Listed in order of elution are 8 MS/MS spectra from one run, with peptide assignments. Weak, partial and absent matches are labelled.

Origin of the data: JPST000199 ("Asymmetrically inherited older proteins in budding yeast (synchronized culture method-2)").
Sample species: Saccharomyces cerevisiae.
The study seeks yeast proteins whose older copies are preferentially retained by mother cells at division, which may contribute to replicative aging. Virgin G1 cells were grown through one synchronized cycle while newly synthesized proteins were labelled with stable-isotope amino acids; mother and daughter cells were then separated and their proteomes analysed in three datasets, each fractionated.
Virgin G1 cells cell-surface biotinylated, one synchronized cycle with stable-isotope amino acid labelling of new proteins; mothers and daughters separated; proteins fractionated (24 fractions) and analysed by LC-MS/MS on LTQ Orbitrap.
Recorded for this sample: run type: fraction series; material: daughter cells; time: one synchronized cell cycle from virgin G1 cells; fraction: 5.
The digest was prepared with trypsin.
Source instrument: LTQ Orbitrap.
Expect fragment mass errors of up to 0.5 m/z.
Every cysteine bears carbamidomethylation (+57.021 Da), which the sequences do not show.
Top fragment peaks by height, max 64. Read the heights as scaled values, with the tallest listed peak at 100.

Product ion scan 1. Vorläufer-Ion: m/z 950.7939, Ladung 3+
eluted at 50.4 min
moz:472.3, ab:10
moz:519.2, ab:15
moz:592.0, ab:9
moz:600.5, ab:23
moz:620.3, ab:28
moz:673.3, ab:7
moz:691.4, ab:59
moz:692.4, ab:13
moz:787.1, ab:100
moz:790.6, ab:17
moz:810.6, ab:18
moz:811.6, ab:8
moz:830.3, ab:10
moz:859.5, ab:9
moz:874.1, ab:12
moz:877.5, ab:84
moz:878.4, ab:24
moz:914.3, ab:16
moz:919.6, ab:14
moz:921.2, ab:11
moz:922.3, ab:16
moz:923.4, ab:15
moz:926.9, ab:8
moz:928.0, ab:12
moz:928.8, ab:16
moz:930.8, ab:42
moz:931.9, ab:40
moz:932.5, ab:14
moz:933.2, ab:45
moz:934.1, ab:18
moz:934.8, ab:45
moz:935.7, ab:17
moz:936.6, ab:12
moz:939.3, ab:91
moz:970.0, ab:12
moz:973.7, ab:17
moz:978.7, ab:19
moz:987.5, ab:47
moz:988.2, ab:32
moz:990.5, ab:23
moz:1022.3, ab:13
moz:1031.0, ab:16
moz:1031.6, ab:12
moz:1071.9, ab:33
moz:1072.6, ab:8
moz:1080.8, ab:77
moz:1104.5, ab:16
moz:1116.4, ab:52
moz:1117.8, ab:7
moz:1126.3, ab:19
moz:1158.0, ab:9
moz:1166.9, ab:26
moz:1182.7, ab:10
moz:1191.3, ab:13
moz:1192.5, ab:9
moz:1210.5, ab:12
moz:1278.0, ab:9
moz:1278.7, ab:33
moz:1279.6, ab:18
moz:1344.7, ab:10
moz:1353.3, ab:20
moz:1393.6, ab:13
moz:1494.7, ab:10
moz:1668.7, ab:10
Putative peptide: GREEKPIGSVESSTDSSNISVATSGNNK
Confidence: 99%
Interpreted peaks: 519.2 [y5+], 620.3 [y6+], 691.4 [y7+], 790.6 [y8+], 877.5 [y9+], 990.5 [y10+], 1104.5 [y11+], 1278.7 [y13+], 1393.6 [y14+], 1494.7 [y15+], 1126.3 [y23++], 472.3 [b4+], 600.5 [b5+], 810.6 [b7+], 1182.7 [b11+], 592.0 [b11++], 787.1 [b15++], 830.3 [b16++], 874.1 [b17++], 930.8 [b18++], 987.5 [b19++], 1031.0 [b20++], 1080.8 [b21++], 1116.4 [b22++], 1166.9 [b23++], 1210.5 [b24++], 673.3 [y7-H2O+], 859.5 [y9-H2O+], 1117.8 [y23-NH3++], 978.7 [b19-H2O++], 1071.9 [b21-H2O++], 692.4 [y7+ 13C], 811.6 [b7+ 13C], 878.4 [y9+ 13C], 1279.6 [y13+ 13C]

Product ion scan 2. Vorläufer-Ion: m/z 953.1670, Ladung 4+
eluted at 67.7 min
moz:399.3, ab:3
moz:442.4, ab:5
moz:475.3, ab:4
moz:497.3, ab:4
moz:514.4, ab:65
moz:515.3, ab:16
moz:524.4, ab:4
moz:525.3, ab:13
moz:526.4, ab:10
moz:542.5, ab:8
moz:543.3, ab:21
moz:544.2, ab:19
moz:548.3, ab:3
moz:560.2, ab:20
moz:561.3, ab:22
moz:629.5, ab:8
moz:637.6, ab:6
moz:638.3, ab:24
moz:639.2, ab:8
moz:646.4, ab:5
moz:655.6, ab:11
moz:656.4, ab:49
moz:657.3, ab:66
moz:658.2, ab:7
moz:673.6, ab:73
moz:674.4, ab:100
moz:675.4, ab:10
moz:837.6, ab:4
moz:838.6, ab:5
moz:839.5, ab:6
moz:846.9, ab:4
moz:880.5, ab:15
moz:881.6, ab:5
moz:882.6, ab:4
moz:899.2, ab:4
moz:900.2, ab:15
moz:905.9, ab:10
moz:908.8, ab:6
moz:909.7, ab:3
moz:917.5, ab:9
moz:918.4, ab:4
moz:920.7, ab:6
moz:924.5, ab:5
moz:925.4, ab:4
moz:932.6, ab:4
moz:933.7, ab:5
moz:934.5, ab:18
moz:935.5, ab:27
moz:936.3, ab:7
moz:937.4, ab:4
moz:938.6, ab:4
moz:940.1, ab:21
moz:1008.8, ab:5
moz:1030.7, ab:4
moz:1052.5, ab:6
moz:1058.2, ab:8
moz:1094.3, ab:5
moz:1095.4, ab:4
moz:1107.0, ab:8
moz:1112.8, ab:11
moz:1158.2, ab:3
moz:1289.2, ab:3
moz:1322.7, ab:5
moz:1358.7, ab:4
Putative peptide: QQQQQQWFMDEQQQQQQHFNATNNQYGDQR
Confidence: 90%
Interpreted peaks: 475.3 [y4+], 638.3 [y5+], 880.5 [y7+], 548.3 [y9++], 1289.2 [y21++], 1322.7 [b20++], 639.2 [y5+ 13C], 881.6 [y7+ 13C]

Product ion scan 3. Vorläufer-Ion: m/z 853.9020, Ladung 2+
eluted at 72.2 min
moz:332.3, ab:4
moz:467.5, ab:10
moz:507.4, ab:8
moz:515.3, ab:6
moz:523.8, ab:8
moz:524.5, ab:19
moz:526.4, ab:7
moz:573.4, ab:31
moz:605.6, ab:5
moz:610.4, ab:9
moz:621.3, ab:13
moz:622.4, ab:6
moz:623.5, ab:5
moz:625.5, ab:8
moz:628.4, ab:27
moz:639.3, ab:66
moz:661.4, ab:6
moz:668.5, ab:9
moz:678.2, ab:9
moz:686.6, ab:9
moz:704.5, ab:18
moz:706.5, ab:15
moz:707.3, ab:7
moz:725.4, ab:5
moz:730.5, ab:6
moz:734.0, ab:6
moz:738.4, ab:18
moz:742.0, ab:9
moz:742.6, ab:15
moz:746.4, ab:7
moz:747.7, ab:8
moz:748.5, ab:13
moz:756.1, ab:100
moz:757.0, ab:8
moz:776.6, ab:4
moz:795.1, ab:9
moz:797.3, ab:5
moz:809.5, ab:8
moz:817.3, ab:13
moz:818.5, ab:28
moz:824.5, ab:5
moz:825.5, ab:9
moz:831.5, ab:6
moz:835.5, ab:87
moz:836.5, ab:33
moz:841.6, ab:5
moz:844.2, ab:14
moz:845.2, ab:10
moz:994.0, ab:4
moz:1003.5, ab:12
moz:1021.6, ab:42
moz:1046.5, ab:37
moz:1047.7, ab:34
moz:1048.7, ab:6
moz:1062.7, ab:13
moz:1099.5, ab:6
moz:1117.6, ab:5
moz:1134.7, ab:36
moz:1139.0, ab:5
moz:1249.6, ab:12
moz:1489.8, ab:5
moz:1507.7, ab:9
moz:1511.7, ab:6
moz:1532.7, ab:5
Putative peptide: AKEEDIWMMGNINR
Confidence: 99%
Interpreted peaks: 704.5 [y6+], 835.5 [y7+], 1021.6 [y8+], 1134.7 [y9+], 1249.6 [y10+], 625.5 [y10++], 1507.7 [y12+], 686.6 [b6+], 1003.5 [b8+], 1532.7 [b13+], 1489.8 [y12-H2O+], 809.5 [y13-H2O++], 668.5 [b6-H2O+], 573.4 [y5+ or b5+], 818.5 [y7-NH3+ or y13++], 836.5 [y7+ 13C]

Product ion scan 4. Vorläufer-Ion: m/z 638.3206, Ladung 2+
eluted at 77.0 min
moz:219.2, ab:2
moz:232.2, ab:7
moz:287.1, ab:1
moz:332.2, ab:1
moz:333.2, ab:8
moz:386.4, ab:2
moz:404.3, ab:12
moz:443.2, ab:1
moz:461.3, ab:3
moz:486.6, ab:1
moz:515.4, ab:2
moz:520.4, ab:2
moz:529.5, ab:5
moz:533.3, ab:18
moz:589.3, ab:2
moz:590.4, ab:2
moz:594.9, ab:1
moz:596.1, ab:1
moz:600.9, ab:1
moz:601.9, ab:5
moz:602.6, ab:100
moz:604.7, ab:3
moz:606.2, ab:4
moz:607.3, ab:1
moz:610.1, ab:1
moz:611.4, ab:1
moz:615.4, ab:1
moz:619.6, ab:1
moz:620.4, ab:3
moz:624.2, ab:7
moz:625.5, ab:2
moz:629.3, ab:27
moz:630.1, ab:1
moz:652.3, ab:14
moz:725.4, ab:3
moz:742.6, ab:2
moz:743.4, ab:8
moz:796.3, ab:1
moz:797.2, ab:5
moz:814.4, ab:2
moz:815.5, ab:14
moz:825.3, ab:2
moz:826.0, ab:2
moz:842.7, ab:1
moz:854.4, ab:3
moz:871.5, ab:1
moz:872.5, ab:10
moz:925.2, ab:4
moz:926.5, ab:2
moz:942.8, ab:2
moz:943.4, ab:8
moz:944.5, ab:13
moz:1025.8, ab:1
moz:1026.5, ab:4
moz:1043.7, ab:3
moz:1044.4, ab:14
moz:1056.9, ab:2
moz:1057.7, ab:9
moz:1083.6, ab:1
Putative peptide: no peptide assigned

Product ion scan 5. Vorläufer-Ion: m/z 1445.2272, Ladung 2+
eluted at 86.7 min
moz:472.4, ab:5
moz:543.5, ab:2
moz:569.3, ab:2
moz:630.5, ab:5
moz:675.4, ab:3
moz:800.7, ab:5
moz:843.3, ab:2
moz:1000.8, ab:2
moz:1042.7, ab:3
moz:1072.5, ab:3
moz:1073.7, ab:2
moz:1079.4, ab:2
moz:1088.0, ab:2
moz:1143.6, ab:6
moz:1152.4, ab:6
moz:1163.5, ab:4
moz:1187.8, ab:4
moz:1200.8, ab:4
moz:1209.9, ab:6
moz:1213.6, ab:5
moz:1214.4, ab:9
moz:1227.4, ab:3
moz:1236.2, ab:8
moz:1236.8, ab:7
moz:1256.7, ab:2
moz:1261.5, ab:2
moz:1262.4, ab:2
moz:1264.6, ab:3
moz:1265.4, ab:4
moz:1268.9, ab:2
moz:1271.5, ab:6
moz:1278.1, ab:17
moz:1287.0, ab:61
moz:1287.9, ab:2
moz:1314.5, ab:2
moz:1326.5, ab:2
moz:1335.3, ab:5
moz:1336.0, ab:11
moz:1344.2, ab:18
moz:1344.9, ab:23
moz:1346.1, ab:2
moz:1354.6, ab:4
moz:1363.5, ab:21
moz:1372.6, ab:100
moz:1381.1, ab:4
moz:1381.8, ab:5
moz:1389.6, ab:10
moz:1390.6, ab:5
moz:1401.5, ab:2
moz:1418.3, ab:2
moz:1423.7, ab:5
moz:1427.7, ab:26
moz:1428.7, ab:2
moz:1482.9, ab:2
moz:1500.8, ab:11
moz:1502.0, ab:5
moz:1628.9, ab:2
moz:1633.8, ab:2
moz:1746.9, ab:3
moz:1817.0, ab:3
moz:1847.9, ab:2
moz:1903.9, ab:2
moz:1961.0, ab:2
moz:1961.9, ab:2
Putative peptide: SDDTPAKPSSSGMKPFLTLEGISAPLDK
Confidence: 99%
Interpreted peaks: 472.4 [y4+], 630.5 [y6+], 800.7 [y8+], 1042.7 [y10+], 1143.6 [y11+], 1256.7 [y12+], 1500.8 [y14+], 1817.0 [y17+], 1152.4 [y22++], 1187.8 [y23++], 1236.2 [y24++], 1287.0 [y25++], 1344.2 [y26++], 1261.5 [b13+], 1389.6 [b14+], 1633.8 [b16+], 1746.9 [b17+], 1847.9 [b18+], 1961.0 [b19+], 1482.9 [y14-H2O+], 1278.1 [y25-H2O++], 1335.3 [y26-H2O++], 569.3 [b6-H2O+], 1363.5 [b27-H2O++], 1372.6 [b27++ or b14-NH3+], 1262.4 [b13+ 13C], 1390.6 [b14+ 13C], 1961.9 [b19+ 13C]

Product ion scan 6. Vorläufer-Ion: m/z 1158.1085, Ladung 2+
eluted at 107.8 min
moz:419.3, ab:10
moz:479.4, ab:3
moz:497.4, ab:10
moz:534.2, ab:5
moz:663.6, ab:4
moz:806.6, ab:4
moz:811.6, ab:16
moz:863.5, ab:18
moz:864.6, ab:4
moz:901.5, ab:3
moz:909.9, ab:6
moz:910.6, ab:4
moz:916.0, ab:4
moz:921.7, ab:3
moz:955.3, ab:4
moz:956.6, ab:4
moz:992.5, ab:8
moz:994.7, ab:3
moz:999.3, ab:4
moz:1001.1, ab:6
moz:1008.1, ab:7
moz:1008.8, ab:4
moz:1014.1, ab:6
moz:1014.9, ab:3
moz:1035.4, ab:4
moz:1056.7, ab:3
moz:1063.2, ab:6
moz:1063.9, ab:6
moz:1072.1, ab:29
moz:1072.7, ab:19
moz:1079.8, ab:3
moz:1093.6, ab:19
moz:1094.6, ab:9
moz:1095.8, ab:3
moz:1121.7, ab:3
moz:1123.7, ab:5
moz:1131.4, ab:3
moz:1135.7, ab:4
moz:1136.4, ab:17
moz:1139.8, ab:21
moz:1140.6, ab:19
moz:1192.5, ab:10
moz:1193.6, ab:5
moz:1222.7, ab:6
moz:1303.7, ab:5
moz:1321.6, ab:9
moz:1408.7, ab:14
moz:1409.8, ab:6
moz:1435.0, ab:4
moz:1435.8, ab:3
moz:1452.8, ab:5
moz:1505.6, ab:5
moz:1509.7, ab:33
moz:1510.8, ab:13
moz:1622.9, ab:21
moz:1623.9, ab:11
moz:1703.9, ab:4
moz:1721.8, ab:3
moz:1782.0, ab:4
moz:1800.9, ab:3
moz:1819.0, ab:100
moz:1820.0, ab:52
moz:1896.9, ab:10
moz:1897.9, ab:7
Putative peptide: TAKPVPVITSEVTESLEDMIR
Confidence: 99%
Interpreted peaks: 419.3 [y3+], 534.2 [y4+], 863.5 [y7+], 992.5 [y8+], 1093.6 [y9+], 1192.5 [y10+], 1321.6 [y11+], 1408.7 [y12+], 1509.7 [y13+], 1622.9 [y14+], 1721.8 [y15+], 1819.0 [y16+], 909.9 [y16++], 1008.1 [y18++], 1072.1 [y19++], 497.4 [b5+], 806.6 [b8+], 994.7 [b10+], 1123.7 [b11+], 1222.7 [b12+], 1452.8 [b14+], 1782.0 [b17+], 1896.9 [b18+], 1303.7 [y11-H2O+], 1703.9 [y15-H2O+], 1800.9 [y16-H2O+], 479.4 [b5-H2O+], 864.6 [y7+ 13C], 1094.6 [y9+ 13C], 1193.6 [y10+ 13C], 1409.8 [y12+ 13C], 1510.8 [y13+ 13C], 1623.9 [y14+ 13C], 1820.0 [y16+ 13C], 1897.9 [b18+ 13C]

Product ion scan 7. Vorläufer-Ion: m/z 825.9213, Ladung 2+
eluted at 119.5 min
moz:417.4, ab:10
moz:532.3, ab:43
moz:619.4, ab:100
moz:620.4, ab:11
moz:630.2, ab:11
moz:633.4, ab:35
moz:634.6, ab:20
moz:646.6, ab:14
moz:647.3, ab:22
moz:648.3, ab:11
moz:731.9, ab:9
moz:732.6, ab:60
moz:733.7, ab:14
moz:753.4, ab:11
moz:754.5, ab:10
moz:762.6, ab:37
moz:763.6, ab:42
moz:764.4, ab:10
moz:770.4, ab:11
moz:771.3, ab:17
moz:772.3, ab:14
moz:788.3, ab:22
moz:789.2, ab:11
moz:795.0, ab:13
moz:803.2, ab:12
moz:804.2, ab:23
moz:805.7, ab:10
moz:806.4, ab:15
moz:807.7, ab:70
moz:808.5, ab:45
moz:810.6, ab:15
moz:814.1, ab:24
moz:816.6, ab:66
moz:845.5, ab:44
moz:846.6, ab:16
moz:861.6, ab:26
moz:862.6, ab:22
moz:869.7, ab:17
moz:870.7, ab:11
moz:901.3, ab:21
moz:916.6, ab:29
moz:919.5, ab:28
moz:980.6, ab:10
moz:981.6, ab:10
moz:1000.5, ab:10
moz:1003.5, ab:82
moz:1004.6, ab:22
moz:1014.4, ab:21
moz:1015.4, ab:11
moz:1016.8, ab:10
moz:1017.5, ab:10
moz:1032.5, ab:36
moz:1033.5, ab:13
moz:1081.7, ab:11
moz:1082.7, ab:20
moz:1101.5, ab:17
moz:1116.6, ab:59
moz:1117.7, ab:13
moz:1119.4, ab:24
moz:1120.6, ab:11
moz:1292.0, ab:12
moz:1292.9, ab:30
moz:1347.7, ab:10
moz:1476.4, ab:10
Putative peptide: CSSSLISALISDIER
Confidence: 99%
Interpreted peaks: 532.3 [y4+], 619.4 [y5+], 732.6 [y6+], 845.5 [y7+], 916.6 [y8+], 1003.5 [y9+], 1116.6 [y10+], 648.3 [b6+], 806.4 [b8+], 919.5 [b9+], 1032.5 [b10+], 1347.7 [b13+], 630.2 [b6-H2O+], 788.3 [b8-H2O+], 1101.5 [b11-H2O+], 816.6 [p-H2O++], 620.4 [y5+ 13C], 733.7 [y6+ 13C], 789.2 [b8-H2O+ 13C], 846.6 [y7+ 13C], 1004.6 [y9+ 13C], 1033.5 [b10+ 13C], 1117.7 [y10+ 13C]

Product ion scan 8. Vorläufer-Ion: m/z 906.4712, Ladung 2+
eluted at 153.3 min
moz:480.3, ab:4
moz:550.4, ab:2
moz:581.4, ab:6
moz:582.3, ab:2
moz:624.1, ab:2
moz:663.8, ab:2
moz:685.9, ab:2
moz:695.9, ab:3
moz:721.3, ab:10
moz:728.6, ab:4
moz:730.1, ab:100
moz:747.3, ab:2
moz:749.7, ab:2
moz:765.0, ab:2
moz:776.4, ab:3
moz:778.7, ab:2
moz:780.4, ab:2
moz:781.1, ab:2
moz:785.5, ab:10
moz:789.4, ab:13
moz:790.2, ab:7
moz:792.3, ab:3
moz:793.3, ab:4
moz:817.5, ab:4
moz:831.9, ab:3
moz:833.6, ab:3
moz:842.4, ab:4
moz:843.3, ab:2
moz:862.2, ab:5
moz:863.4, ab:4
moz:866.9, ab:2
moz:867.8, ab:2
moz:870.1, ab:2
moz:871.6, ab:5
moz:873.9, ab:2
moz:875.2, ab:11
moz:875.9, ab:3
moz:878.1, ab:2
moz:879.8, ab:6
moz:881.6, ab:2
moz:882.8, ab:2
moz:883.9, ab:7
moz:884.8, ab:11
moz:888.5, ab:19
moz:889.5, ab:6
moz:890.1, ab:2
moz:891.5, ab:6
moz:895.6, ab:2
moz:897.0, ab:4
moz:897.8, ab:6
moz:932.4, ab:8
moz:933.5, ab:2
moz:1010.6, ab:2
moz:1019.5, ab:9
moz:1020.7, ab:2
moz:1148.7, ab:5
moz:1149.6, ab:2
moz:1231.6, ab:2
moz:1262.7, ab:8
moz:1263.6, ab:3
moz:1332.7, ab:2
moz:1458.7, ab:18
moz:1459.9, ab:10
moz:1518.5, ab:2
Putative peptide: RMFDLEIDLQKEFK
Confidence: 90%
Interpreted peaks: 1262.7 [y10+], 888.5 [b7-NH3+], 1263.6 [y10+ 13C]